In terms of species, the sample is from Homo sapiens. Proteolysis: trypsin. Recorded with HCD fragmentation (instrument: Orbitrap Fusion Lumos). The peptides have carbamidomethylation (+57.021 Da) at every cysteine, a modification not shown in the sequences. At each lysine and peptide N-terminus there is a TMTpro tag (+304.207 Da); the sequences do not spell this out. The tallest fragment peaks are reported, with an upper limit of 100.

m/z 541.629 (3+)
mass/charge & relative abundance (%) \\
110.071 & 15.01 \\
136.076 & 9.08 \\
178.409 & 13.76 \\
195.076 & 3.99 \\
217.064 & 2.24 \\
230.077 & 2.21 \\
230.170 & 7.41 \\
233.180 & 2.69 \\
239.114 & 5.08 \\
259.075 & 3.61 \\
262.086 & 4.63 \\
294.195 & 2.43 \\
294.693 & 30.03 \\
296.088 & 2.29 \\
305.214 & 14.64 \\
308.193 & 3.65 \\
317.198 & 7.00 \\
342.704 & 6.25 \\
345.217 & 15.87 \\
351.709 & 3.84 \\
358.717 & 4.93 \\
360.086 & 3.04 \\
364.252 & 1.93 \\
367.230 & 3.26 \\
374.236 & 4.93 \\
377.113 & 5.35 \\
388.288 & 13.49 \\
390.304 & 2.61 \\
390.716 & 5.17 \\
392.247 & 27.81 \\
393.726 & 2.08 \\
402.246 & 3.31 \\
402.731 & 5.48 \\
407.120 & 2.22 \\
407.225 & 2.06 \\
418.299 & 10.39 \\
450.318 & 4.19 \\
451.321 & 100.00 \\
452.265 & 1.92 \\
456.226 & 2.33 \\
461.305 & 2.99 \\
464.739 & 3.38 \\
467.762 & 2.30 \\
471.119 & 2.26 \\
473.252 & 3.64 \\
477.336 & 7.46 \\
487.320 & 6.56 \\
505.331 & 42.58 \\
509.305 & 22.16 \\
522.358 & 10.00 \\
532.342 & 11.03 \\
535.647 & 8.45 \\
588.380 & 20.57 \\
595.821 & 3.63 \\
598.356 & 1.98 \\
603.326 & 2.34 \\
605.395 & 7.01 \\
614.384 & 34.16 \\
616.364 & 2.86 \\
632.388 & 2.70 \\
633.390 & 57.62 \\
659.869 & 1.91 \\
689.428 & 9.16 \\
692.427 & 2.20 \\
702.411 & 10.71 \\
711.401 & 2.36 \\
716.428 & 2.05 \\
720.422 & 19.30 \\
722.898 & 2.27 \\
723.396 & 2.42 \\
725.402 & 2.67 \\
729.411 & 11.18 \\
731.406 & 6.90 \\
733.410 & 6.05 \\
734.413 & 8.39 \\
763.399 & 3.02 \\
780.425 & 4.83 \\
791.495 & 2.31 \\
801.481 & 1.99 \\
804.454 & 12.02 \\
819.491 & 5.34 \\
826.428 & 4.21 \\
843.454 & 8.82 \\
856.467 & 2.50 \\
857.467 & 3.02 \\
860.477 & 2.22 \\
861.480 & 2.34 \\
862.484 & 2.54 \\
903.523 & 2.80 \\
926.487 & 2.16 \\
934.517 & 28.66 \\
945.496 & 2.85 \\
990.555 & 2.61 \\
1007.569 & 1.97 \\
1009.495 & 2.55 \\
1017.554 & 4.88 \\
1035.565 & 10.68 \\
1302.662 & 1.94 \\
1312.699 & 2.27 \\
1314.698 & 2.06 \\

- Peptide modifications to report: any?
  Yes. Present: oxidation on M4.

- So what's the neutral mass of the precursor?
  The expression (m/z − 1.00728) × 3 evaluates to 1621.865 Da.

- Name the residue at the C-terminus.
  Lysine, symbol K.

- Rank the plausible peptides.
  SLQM[Oxidation]NDYK 99%

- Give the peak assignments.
  - y1, 451.321
- y2, 614.384
- y3, 729.411
- y4, 843.454
- b1, 392.247
- b2, 505.331
- b3, 633.390
- b4, 780.425
- b6, 1009.495
- y3-H2O, 711.401
- y4-NH3, 826.428
- y5-CH4SO, 926.487
- b2-H2O, 487.320
- b3-NH3, 616.364
- b4-CH4SO, 716.428
- b4-NH3, 763.399
- b6-CH4SO, 945.496
- a1, 364.252
- a2, 477.336
- a3, 605.395
- internal ND, 230.077
- internal M[Oxidation]N, 262.086
- internal M[Oxidation]ND, 377.113
- imm. Y, 136.076
- whole tag, 305.214

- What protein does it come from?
  Mediator of RNA polymerase II transcription subunit 23 (MED23, Q9ULK4), residues 466 to 473.

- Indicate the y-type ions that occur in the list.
  y1, y2, y3 and y4.

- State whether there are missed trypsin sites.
  The peptide contains none.